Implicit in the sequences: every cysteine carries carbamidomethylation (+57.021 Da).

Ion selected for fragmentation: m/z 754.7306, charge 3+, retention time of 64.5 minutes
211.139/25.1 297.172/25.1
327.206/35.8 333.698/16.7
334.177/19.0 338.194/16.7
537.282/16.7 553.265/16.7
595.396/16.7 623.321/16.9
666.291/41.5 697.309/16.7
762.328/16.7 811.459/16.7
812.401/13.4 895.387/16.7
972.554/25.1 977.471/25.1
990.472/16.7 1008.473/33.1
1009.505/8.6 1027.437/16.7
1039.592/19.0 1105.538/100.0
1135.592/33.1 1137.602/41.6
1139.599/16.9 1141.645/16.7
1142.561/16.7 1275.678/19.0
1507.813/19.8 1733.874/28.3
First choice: NLVTVLYPSGIPDDQLQAYR (uncertain)
Assignments: 537.282 (y4); 1008.473 (y8); 1105.538 (y9); 553.265 (y9^2); 327.206 (b3); 990.472 (y8-H2O); 1009.505 (y18-NH3^2)

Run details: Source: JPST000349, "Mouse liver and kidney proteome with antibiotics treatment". Derived from Mus musculus. Protein digestion was performed with trypsin. What were the spectra measured on? TripleTOF 5600.